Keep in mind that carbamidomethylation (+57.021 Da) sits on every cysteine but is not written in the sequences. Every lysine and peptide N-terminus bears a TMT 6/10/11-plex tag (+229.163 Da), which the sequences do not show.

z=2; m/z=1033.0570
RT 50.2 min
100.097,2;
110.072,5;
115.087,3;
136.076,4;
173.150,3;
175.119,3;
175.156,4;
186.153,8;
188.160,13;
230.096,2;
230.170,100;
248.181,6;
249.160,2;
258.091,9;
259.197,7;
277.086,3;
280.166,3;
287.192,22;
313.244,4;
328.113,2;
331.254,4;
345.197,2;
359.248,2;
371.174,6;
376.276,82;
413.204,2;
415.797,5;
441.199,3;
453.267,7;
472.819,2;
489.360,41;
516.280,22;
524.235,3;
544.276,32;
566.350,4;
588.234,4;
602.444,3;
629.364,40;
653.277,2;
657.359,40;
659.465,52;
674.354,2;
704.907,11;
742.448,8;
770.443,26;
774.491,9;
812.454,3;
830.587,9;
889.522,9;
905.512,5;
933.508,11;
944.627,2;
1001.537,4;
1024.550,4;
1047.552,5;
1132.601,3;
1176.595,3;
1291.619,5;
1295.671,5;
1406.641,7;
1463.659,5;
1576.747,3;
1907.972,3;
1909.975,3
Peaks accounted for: 376.276 -> y1 +K, 489.360 -> y2 +I, 602.444 -> y3 +I, 659.465 -> y4 +G, 774.491 -> y5 +N(+0.98), 889.522 -> y6 +D, 1132.601 -> y8 +NE, 1295.671 -> y9 +Y, 287.192 -> b1 +G, 544.276 -> b3 +PC, 657.359 -> b4 +I, 770.443 -> b5 +I, 933.508 -> b6 +Y, 1047.552 -> b7 +N, 1176.595 -> b8 +E, 1291.619 -> b9 +D, 1406.641 -> b10 +N(+0.98), 1463.659 -> b11 +G, 1576.747 -> b12 +I, 359.248 -> y1-NH3, 1001.537 -> y7-NH3, 259.197 -> a1, 516.280 -> a3, 629.364 -> a4, 742.448 -> a5, 905.512 -> a6, 1024.550 -> prec-NH3++, 230.096 -> internal PC-CO, 258.091 -> internal PC, 371.174 -> internal PCI, 136.076 -> immonium Y, 230.170 -> cleaved tag
Best hit: GPCIIYNEDN(+0.98)GIIK
Confidence: 0.99
Modifications: deamidation on N10 | Molecular formula: C86[13C]8H151N19[15N]2O28S | Mass error: +1.3 ppm | Explained intensity: 82% | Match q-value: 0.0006 | Source protein: Large ribosomal subunit protein uL4 (Rpl4, Q9D8E6) | Residues: 206-219 | Stretches of unproven order: P2-C3

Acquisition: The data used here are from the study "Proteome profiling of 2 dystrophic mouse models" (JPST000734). Source species: Mus musculus. Recorded for this sample: strain: C57BL/6 background; material: tibialis anterior muscle; health: mixed: healthy and Duchenne muscular dystrophy models; multiplexed genotypes: wild type, mdx, mdx52 (3 mice each); fraction: IEF fraction 23. The enzyme used for digestion was trypsin. The instrument in this experiment was Q Exactive; ions were fragmented by HCD.